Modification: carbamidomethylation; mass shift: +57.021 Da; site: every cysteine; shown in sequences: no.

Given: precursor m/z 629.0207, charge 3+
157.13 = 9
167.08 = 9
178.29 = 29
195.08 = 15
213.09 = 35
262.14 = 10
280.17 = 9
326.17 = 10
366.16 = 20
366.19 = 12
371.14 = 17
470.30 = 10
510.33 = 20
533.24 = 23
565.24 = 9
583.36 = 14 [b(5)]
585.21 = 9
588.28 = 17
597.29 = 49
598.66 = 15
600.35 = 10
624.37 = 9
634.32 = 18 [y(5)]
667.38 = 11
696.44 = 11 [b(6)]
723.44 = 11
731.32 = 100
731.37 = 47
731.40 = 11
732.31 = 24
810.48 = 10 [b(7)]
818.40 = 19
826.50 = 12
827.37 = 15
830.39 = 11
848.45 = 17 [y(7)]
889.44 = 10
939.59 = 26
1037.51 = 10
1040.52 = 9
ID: RIDVVINQVTISDERK
Probability correct: 0.90
Chemical formula: C80H141N25O27 | Theoretical neutral mass: 1884.0429 Da | Precursor mass error: -1.4 ppm | Share of listed intensity explained: 10% | Bond coverage: 5 of 15 | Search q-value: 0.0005 | Species: Escherichia coli | Observed mass: 1884.040 Da

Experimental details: Derived from Escherichia coli. Digestion was done with trypsin. Data acquired on Orbitrap Fusion Lumos.